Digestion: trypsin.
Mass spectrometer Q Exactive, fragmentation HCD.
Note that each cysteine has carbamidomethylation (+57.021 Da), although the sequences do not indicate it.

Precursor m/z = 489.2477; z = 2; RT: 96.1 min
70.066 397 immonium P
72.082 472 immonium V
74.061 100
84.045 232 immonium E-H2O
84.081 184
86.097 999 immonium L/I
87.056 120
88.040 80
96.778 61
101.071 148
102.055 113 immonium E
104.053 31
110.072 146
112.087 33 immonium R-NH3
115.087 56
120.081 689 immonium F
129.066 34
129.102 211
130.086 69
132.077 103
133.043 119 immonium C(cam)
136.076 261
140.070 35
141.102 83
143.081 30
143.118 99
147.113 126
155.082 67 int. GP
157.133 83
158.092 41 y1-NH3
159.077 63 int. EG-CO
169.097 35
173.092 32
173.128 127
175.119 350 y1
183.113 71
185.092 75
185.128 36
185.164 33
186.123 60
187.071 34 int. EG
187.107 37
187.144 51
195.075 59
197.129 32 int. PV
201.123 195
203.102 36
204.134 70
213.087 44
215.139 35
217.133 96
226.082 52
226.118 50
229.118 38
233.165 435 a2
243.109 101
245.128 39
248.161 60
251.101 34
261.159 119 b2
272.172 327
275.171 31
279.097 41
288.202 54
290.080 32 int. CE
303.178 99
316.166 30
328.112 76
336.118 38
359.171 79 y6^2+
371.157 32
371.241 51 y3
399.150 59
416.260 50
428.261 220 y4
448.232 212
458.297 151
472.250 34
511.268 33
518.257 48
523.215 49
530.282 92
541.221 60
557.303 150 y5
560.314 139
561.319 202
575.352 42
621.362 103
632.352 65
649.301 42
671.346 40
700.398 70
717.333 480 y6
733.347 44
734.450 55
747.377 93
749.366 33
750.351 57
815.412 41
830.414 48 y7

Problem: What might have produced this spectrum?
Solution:
  FLCEGPVR (99%)

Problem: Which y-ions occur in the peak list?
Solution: y1, y3, y4, y5, y6 and y7.

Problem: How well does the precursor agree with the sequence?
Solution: The deviation from the calculated m/z of 489.2473 is +0.8 ppm.

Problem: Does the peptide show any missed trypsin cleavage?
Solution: No missed sites.

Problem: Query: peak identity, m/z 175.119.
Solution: The ion at m/z 175.119 is y1, corresponding to the last residue (R), charge 1+.